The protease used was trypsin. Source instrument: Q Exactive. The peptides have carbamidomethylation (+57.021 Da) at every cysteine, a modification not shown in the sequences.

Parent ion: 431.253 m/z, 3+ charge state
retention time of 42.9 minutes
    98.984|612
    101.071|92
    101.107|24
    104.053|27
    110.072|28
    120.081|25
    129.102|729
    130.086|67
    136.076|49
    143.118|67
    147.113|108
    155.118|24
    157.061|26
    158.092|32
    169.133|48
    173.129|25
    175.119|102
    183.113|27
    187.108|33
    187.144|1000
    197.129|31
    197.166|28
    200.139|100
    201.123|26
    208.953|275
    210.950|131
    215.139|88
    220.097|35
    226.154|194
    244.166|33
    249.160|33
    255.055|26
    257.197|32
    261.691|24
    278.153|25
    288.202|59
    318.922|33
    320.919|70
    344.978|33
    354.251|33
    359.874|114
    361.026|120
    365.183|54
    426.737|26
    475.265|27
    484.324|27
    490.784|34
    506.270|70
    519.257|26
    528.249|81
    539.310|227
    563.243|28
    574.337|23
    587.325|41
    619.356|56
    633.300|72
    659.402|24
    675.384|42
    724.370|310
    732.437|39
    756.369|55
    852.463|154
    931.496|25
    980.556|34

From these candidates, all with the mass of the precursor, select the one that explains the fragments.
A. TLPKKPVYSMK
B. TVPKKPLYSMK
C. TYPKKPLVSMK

TLPKKPVYSMK, candidate A.

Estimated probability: 99%
Peak labels: 101.107 K immonium; 104.053 M immonium; 129.102 y1-18; 130.086 y1-17; 136.076 Y immonium; 147.113 y1; 187.144 a2; 197.129 b2-18; 215.139 b2; 278.153 y2; 354.251 internal PKK; 359.874 y9^3; 365.183 y3; 426.737 y7^2; 490.784 y8^2; 528.249 y4; 539.310 y9^2; 724.370 y6; 852.463 y7; 980.556 y8